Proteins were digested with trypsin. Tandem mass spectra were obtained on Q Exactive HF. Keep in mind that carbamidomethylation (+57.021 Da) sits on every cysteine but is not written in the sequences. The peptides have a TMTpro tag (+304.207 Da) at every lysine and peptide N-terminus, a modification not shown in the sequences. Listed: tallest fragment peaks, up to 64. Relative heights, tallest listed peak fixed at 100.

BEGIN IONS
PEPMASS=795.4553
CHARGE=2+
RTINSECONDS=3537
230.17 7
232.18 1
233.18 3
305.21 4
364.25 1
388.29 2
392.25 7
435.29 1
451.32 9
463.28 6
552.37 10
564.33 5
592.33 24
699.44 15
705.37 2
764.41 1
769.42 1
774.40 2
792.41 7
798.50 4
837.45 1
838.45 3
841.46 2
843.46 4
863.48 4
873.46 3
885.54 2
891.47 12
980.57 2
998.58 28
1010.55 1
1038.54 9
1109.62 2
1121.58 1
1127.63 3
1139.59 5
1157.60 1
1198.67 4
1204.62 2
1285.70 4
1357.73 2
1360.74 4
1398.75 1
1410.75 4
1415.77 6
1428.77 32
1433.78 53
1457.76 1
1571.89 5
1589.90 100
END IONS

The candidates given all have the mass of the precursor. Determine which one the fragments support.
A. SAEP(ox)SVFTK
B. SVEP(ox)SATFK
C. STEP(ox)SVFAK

Option A, SAEP(ox)SVFTK.

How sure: fairly confident, 90%
Ion assignments:
- 451.32: y(1)
- 552.37: y(2)
- 699.44: y(3)
- 798.50: y(4)
- 885.54: y(5)
- 998.58: y(6)
- 1127.63: y(7)
- 1198.67: y(8)
- 392.25: b(1)
- 463.28: b(2)
- 592.33: b(3)
- 705.37: b(4)
- 792.41: b(5)
- 891.47: b(6)
- 1038.54: b(7)
- 1139.59: b(8)
- 980.57: y(6)-H2O
- 1109.62: y(7)-H2O
- 774.40: b(5)-H2O
- 873.46: b(6)-H2O
- 1121.58: b(8)-H2O
- 364.25: a(1)
- 435.29: a(2)
- 564.33: a(3)
- 764.41: a(5)
- 863.48: a(6)
- 1010.55: a(7)
- 1589.90: precursor
- 305.21: whole tag